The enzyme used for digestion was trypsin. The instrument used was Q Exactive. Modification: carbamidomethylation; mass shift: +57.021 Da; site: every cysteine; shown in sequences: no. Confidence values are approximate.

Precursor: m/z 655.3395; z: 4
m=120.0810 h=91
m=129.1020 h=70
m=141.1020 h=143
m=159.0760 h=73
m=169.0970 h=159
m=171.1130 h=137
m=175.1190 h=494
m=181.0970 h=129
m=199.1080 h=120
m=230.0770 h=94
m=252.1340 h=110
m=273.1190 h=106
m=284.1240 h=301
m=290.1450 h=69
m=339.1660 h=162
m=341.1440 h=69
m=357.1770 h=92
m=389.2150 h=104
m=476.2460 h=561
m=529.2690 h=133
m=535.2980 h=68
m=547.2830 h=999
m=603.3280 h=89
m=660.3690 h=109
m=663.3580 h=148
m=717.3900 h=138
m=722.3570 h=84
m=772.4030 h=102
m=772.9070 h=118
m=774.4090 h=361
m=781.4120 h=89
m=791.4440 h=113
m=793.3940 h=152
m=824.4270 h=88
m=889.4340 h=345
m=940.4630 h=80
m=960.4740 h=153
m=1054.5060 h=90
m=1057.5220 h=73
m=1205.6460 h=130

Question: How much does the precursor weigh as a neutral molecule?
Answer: Mass (neutral) 2617.329 Da, computed as (m/z − 1.00728) × 4.

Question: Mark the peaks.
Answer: 141.1020 int. PA-CO | 159.0760 int. AS | 169.0970 int. PA | 171.1130 b2+ | 175.1190 y1+ | 181.0970 int. PT-H2O | 199.1080 int. PT | 230.0770 int. DGG | 273.1190 y2-NH3+ | 284.1240 int. PAD | 290.1450 y2+ | 341.1440 int. PADG | 357.1770 int. PTAS | 389.2150 y3+ | 476.2460 y4+ | 529.2690 y11++ | 535.2980 b5+ | 547.2830 y5+ | 603.3280 b11++ | 660.3690 y6+ | 663.3580 b6+ | 717.3900 y7+ | 772.4030 b15-H2O++ | 772.9070 b15-H2O++ 13C | 774.4090 y8+ | 781.4120 b15++ | 889.4340 y9+ | 960.4740 y10+ | 1057.5220 y11+ | 1205.6460 b11+

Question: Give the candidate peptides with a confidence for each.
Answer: IGINHQKPMSVPTASPADGGLASVDR - 99%

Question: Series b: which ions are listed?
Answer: b2, b5, b6, b11 and b15.

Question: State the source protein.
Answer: Tubulin alpha-A chain (tba-1, P38668), residues 354 to 379.

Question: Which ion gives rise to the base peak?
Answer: m/z 547.2830: y5+, the last 5 residues (ASVDR), charge 1+.